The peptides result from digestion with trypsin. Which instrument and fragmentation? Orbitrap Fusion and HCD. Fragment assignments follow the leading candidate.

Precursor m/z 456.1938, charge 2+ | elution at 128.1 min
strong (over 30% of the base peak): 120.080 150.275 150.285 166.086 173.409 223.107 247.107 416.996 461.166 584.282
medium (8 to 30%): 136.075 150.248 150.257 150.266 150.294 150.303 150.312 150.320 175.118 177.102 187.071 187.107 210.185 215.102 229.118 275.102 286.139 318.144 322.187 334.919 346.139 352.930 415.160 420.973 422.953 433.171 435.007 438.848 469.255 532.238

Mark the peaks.
y1 +F at 166.086; y2 +G at 223.107; b2 +(pyro)-QY at 275.102; b3 +A at 346.139; b4 +D at 461.166; a2 at 247.107; a3 at 318.144; a4 at 433.171; internal AD at 187.071; internal DV-CO at 187.107; internal DV at 215.102; internal VE at 229.118; internal ADV at 286.139; Imm-F at 120.080; Imm-Y at 136.075

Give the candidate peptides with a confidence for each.
  (pyro)-QYADVEGF (confidence 99%)

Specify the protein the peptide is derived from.
Isoform 2 of Heterogeneous nuclear ribonucleoprotein K (HNRNPK, P61978-2), residues 457 to 464; number of other genes with the same peptide: 1.

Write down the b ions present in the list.
b2, b3 and b4.